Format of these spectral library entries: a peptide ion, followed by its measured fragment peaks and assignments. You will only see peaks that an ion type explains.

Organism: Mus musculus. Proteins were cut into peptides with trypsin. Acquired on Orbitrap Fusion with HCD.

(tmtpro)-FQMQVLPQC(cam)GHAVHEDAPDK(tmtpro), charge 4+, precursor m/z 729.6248
#1 101.071:14 = imm(Q)
#2 104.053:27 = imm(M)
#3 110.072:18 = imm(H)
#4 226.119:11 = int(PQ)
#5 260.107:8 = int(QM)
#6 305.216:16 = whole tag
#7 332.204:12 = y3^2
#8 451.322:46 = y1
#9 452.285:24 = b1
#10 566.350:11 = y2
#11 580.231:14 = int(PQC(cam)GH)
#12 580.344:100 = b2
#13 651.269:15 = int(PQC(cam)GHA)
#14 663.402:51 = y3
#15 711.386:32 = b3
#16 711.869:9 = y10^2
#17 734.440:22 = y4
#18 820.394:8 = y12^2
#19 839.444:78 = b4
#20 849.462:9 = y5
#21 932.952:34 = y14^2
#22 933.455:46 = y14^2 M+1
#23 938.512:41 = b5
#24 978.515:13 = y6
#25 1051.603:14 = b6
#26 1115.571:18 = y7
Confidence: 99%

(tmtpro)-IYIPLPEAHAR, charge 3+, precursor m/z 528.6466
#1 110.072:7 = imm(H)
#2 136.076:16 = imm(Y)
#3 175.119:10 = y1
#4 181.109:3 = int(AH-CO)
#5 183.149:14 = int(IP-CO)
#6 199.108:7 = int(PE-CO)
#7 209.103:7 = int(AH)
#8 211.144:6 = int(IP)
#9 227.103:7 = int(PE)
#10 305.215:12 = whole tag
#11 340.678:25 = y6^2
#12 390.305:15 = a1
#13 418.300:52 = b1
#14 435.198:4 = int(PEAH)
#15 437.226:5 = y4-NH3
#16 454.254:19 = y4
#17 553.368:8 = a2
#18 581.364:88 = b2
#19 583.296:14 = y5
#20 663.323:7 = y6-NH3
#21 666.454:10 = a3
#22 680.349:100 = y6
#23 694.448:71 = b3
#24 793.430:8 = y7
#25 890.486:27 = y8
Confidence: 99%

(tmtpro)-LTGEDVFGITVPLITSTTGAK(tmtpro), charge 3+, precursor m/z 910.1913
#1 120.081:38 = imm(F)
#2 183.149:18 = int(PL-CO)
#3 197.129:9 = int(VP)
#4 211.144:36 = int(PL)
#5 215.140:6 = int(IT)
#6 324.229:10 = int(PLI)
#7 418.300:9 = b1
#8 425.276:7 = int(PLIT)
#9 451.321:42 = y1
#10 519.347:10 = b2
#11 522.359:18 = y2
#12 579.381:46 = y3
#13 646.897:4 = y10^2
#14 680.428:32 = y4
#15 705.411:10 = b4
#16 781.476:20 = y5
#17 820.439:87 = b5
#18 868.507:18 = y6
#19 891.509:6 = a6
#20 919.508:100 = b6
#21 969.556:33 = y7
#22 1066.577:41 = b7
#23 1082.642:5 = y8
#24 1123.596:62 = b8
#25 1236.684:18 = b9
#26 1292.776:53 = y10
#27 1319.722:17 = b10-H2O
#28 1337.728:11 = b10
#29 1418.786:15 = b11-H2O
#30 1436.789:7 = b11
Confidence: 99%